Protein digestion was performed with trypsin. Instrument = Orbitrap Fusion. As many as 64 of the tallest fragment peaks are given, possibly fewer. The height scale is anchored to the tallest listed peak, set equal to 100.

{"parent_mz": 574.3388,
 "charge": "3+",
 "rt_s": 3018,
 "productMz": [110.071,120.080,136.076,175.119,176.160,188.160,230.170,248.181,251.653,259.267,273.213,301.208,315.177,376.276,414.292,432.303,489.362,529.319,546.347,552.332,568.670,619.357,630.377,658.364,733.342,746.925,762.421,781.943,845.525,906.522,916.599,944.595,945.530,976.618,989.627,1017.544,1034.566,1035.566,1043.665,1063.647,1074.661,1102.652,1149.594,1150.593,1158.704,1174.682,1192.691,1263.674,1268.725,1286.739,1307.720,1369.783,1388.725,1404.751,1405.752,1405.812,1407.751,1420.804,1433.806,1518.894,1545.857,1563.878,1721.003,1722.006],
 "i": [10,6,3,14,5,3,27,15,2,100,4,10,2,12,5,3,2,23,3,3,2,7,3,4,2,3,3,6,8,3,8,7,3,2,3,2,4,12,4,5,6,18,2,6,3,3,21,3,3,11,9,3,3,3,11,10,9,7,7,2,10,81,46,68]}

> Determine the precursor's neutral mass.
1719.995 Da, the result of (m/z minus 1.00728) times 3.

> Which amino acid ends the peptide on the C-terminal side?
Residue: arginine (R).

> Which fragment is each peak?
175.119 is y1+ +R | 619.357 is y5+ | 976.618 is y6+ +K(+229.16) | 1063.647 is y7+ +S | 1192.691 is y8+ +E | 1307.720 is y9+ +N(+0.98) | 1420.804 is y10+ +I | 301.208 is b1+ +(+229.16)-A | 414.292 is b2+ +I | 529.319 is b3+ +N(+0.98) | 658.364 is b4+ +E | 1102.652 is b6+ +SK(+229.16) | 1286.739 is b8+ +PS | 1433.806 is b9+ +F | 1174.682 is y8-H2O+ | 1268.725 is b8-H2O+ | 273.213 is a1+ | 1074.661 is a6+ | 1405.812 is a9+ | 1721.003 is p+ | 120.080 is Imm-F | 230.170 is intact tag | 1722.006 is p+ M+1

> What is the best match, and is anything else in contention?
(+229.16)-AIN(+0.98)ESK(+229.16)PSFIR (0.99)